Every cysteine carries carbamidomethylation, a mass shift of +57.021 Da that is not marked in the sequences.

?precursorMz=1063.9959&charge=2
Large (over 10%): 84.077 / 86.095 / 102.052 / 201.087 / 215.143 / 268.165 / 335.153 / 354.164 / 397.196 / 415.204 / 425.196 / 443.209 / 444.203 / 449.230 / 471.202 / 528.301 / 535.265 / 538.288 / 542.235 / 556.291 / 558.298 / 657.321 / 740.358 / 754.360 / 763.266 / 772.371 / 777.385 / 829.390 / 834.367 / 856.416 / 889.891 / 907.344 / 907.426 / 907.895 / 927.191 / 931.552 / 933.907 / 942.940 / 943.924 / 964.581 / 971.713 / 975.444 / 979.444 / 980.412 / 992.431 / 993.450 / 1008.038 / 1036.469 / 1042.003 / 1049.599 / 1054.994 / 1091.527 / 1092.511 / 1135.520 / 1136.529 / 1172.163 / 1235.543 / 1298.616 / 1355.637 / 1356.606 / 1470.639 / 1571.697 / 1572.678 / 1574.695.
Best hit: EIAEITDGYVGSDLESICR - 99%
Modified residues: only the fixed ones | Organism: Haloferax mediterranei | Order not shown by the fragments: E1-I2, S12-D13, L14-E15, S16-I17, C18-R19
Peak assignments: 1036.47 y9, 535.27 y4, 556.29 b5, 201.09 internal AE, 443.21 b4, 772.37 b7, 1571.70 y14, 1136.53 y10+i, 335.15 y2, 1135.52 y10, 942.94 y17²⁺, 86.10 immonium L/I, 1355.64 y12, 829.39 b8, 1091.53 b10, 1054.99 precursor-H2O²⁺, 538.29 b5-H2O, 777.39 y6, 528.30 a5, 1470.64 y13, 834.37 y15-NH3²⁺, 1298.62 y11, 754.36 b7-H2O, 425.20 b4-H2O, 907.43 y16²⁺, 979.44 y8, 215.14 a2, 1574.70 b15-H2O

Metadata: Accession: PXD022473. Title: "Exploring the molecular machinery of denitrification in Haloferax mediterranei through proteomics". The biological material was derived from Haloferax mediterranei ATCC 33500. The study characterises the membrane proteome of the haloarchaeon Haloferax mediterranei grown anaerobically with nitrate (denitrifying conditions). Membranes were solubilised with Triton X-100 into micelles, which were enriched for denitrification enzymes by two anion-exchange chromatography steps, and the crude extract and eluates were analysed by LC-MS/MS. The digest was prepared with trypsin. The technique used to fragment the peptides was CID.